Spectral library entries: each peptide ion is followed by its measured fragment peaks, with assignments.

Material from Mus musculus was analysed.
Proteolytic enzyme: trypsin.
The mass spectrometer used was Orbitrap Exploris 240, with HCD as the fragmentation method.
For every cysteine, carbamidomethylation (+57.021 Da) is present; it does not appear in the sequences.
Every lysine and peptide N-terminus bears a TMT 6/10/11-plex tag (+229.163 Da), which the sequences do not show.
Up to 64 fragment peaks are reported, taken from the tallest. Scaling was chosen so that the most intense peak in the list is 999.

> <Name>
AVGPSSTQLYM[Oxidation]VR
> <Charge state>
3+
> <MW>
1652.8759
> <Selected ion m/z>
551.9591
Peak ProductMz intensity label
1 119.080 38
2 125.069 43
3 136.074 107 imm(Y)
4 143.080 29
5 153.064 49
6 158.090 31 y1-NH3
7 159.098 31
8 161.090 27
9 170.090 45
10 171.074 46
11 175.116 157 y1
12 197.125 23
13 224.100 25
14 230.110 58 internal TQ
15 230.167 81 tag ion
16 248.177 47
17 257.157 43 y2-NH3
18 258.165 26
19 273.208 61 a1
20 274.183 68 y2
21 281.120 32
22 298.187 36
23 301.202 185 b1
24 307.193 38
25 312.185 29
26 315.186 28
27 321.190 30
28 340.193 52
29 346.695 43
30 357.219 71 y3-CH4SO
31 372.275 74 a2
32 400.270 281 b2
33 404.208 26
34 405.732 29
35 421.216 67 y3
36 456.287 40
37 457.290 999 b3
38 477.238 29
39 493.257 27
40 503.253 41
41 520.280 404 y4-CH4SO
42 584.277 261 y4
43 613.378 139 a5
44 623.362 147 b5-H2O
45 633.362 439 y5-CH4SO
46 641.372 327 b5
47 692.381 32
48 697.358 193 y5
49 700.407 89 a6
50 710.392 219 b6-H2O
51 728.402 154 b6
52 743.408 24
53 744.391 152
54 761.417 263 y6-CH4SO
55 801.463 25
56 808.388 45 y6-NH3
57 811.439 78 b7-H2O
58 825.415 72 y6
59 829.448 51 b7
60 862.464 72 y7-CH4SO
61 913.474 54
62 949.496 32 y8-CH4SO
63 957.506 52 b8
64 1036.523 26 y9-CH4SO
//
Certainty: 99%

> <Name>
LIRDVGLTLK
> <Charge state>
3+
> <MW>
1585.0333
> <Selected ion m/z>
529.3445
Peak ProductMz intensity label
1 110.070 115
2 143.116 73
3 187.104 75
4 187.141 125
5 218.146 106
6 219.143 81
7 230.167 565 tag ion
8 248.176 68
9 253.162 69
10 306.719 86 b3++
11 315.231 61
12 315.253 74 a1
13 315.722 66
14 328.239 158
15 335.235 59
16 343.250 201 b1
17 345.192 327
18 364.231 394 b4++
19 376.270 752 y1
20 391.253 67
21 430.280 268
22 442.274 97 b6++
23 456.332 174 b2
24 457.289 65
25 458.274 657
26 473.356 64
27 484.818 190
28 489.352 527 y2
29 498.816 94 b7++
30 501.315 165
31 514.668 62
32 535.340 92
33 540.332 62 b8-H2O++
34 549.339 214 b8++
35 590.398 705 y3
36 595.403 138 b3-NH3
37 605.881 81 b9++
38 614.885 149
39 616.340 83
40 622.387 67 y9++
41 678.931 211
42 703.480 129 y4
43 705.936 136
44 710.428 736 b4-NH3
45 714.449 609
46 714.949 999
47 727.455 77 b4
48 760.499 310 y5
49 809.494 141 b5-NH3
50 830.451 90
51 859.568 106 y6
52 866.514 450 b6-NH3
53 883.543 63 b6
54 968.628 153 a7
55 979.595 106 b7-NH3
56 996.622 68 b7
57 1053.641 91
58 1069.674 93 a8
59 1097.666 78 b8
60 1182.757 114
61 1269.766 260
62 1271.766 241
63 1275.783 119
64 1277.785 77
//
Certainty: 99%

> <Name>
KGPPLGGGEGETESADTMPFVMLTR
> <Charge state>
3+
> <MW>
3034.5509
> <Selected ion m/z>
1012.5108
Peak ProductMz intensity label
1 175.116 295 y1
2 187.068 74 internal GE
3 217.130 115 internal PF-CO
4 230.166 457 tag ion
5 231.094 85 internal ET
6 245.125 181 internal PF
7 259.136 71 y2-NH3
8 276.162 81 y2
9 280.216 100
10 308.726 66
11 322.724 218 b2++
12 344.192 194 internal PFV
13 371.249 231 b3++
14 389.245 114 y3
15 405.777 268
16 462.319 380
17 475.230 124 internal MPFV
18 476.316 308 b5++
19 504.827 203 b6++
20 520.283 201 y4
21 533.337 196 b7++
22 547.849 68
23 559.425 116 a1
24 561.847 270 b8++
25 587.419 417 b1
26 588.312 86 internal PFVML
27 612.370 338
28 619.350 148 y5
29 626.367 557 b9++
30 644.439 273 b2
31 654.878 381 b10++
32 705.399 388
33 719.397 728 b11++
34 747.910 84
35 755.923 153
36 760.915 214 b12-H2O++
37 766.416 123 y6
38 769.920 292 b12++
39 820.443 89
40 825.434 98 b13-H2O++
41 834.440 322 b13++
42 846.441 107 y7-NH3
43 863.466 999 y7
44 868.949 126 b14-H2O++
45 877.955 141 b14++
46 923.629 174 a5
47 951.624 153 b5
48 961.980 86 b16-H2O++
49 970.987 307 b16++
50 994.504 298 y8
51 1006.840 107 prec-NH3+++
52 1008.643 113 b6
53 1021.510 138 b17++
54 1095.550 715 y9
55 1210.576 373 y10
56 1251.732 94 b9
57 1281.609 237 y11
58 1368.640 426 y12
59 1437.781 84 b11
60 1439.698 85
61 1497.683 159 y13
62 1598.724 161 y14
63 1599.731 173 y14 13C
64 1784.799 101 y16
//
Certainty: 99%

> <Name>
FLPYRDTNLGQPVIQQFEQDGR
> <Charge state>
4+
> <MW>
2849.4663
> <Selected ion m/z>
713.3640
Peak ProductMz intensity label
1 110.070 25
2 120.079 113 imm(F)
3 158.090 40 y1-NH3
4 169.131 240 internal PV-CO
5 175.116 50 y1
6 186.084 28 internal GQ
7 197.125 122 internal PV
8 215.111 24 y2-NH3
9 230.167 97 tag ion
10 231.109 27
11 232.137 321 y2
12 239.110 26
13 240.094 54
14 242.146 47 internal IQ
15 257.121 30 internal QQ
16 347.162 52 y3
17 349.239 26 a1
18 376.270 39
19 377.233 92 b1
20 387.161 26
21 458.192 35 y4-NH3
22 475.218 114 y4
23 490.315 122 b2
24 495.218 29 y8-H2O++
25 511.280 50 b6++
26 515.216 22
27 586.249 29 y5-H2O
28 604.259 153 y5
29 604.825 37
30 618.823 487 b8++
31 661.367 153
32 675.364 191 b9++
33 689.875 30
34 703.873 411 b10++
35 751.324 257 y6
36 753.904 507
37 759.389 29 b11-NH3++
38 759.893 35 b11-NH3++ 13C
39 767.398 22
40 767.901 999 b11++
41 816.429 107 b12++
42 843.448 29
43 851.962 55
44 852.467 63
45 861.370 51 y7-H2O
46 862.355 73 y7-NH3
47 865.961 147 b13++
48 879.380 176 y7
49 923.004 29
50 972.402 25
51 973.389 25
52 989.427 38 y8-H2O
53 990.411 135 y8-NH3
54 1007.436 199 y8
55 1017.495 24
56 1045.485 32
57 1085.481 27
58 1120.519 206 y9
59 1219.599 30
60 1316.634 43 y11
61 1349.675 30
62 1406.740 67 b10
63 1506.797 39 a11
64 1534.796 63 b11
//
Certainty: 99%

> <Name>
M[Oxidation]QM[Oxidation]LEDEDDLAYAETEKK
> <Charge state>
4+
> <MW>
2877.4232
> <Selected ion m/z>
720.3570
Peak ProductMz intensity label
1 110.070 608
2 120.079 165
3 133.041 92
4 136.074 534 imm(Y)
5 159.089 180
6 175.116 176
7 217.078 87
8 228.106 178
9 230.166 999 tag ion
10 235.104 90
11 245.072 97
12 248.176 465
13 272.188 132
14 326.649 273
15 342.087 86
16 362.196 103
17 367.265 111 y2++
18 376.270 308 y1
19 395.183 88
20 431.784 98 y3++
21 482.309 99 y4++
22 505.257 214 b2
23 546.827 297 y5++
24 547.963 104
25 557.295 176
26 566.636 93
27 567.306 121
28 582.346 420 y6++
29 598.653 93
30 598.987 161
31 599.322 211
32 608.272 230
33 619.352 196
34 634.321 115
35 652.290 338 b3
36 654.385 100
37 663.876 739 y7++
38 699.393 621 y8++
39 700.854 136
40 731.908 170
41 749.355 200
42 755.934 167 y9++
43 765.369 247 b4
44 785.906 171
45 789.361 107
46 799.443 115
47 813.353 136
48 813.442 94 y10++
49 821.442 171
50 830.413 133 b5-CH4SO
51 835.442 241
52 849.449 106
53 884.391 105
54 894.409 259 b5
55 907.823 128
56 938.385 87
57 982.020 160
58 1009.440 117 b6
59 1169.625 103
60 1172.630 99
61 1240.538 89
62 1243.661 93
63 1304.528 162 b9-CH4SO
64 1368.528 121 b9
//
Certainty: 90%

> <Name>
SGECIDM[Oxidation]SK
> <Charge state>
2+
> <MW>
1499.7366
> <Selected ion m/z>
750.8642
Peak ProductMz intensity label
1 110.070 48
2 115.114 19
3 123.692 21
4 176.157 23
5 188.157 34
6 228.101 55
7 228.109 32
8 230.041 21
9 230.167 368 tag ion
10 240.779 19
11 260.199 21
12 273.208 37
13 283.979 19
14 288.231 24
15 289.203 39 a1
16 317.197 53 b1
17 374.219 23 b2
18 376.270 141 y1
19 447.306 23
20 463.300 88 y2
21 471.269 41
22 475.264 37 a3
23 489.279 19
24 503.259 91 b3
25 546.303 27
26 546.336 207 y3-CH4SO
27 610.333 33 y3
28 635.292 63 a4
29 636.362 26
30 649.821 20
31 661.362 98 y4-CH4SO
32 663.286 122 b4
33 686.828 62
34 696.854 55
35 703.856 21
36 709.858 30
37 718.437 25
38 718.864 999 prec-CH4SO++
39 718.937 43
40 743.349 25
41 743.854 42
42 748.374 107 a5
43 774.442 34 y5-CH4SO
44 776.370 58 b5
45 819.408 27
46 838.435 23 y5
47 845.390 29
48 863.398 127 a6
49 891.392 286 b6
50 907.344 21
51 934.474 52 y6-CH4SO
52 974.429 61 b7-CH4SO
53 988.498 51
54 1007.457 24
55 1061.462 43 b8-CH4SO
56 1079.473 54
57 1120.533 72 y8-CH4SO
58 1122.473 35
59 1207.564 51
60 1261.589 32
61 1278.603 180
62 1279.599 278
63 1282.607 158
64 1343.597 26
//
Certainty: 99%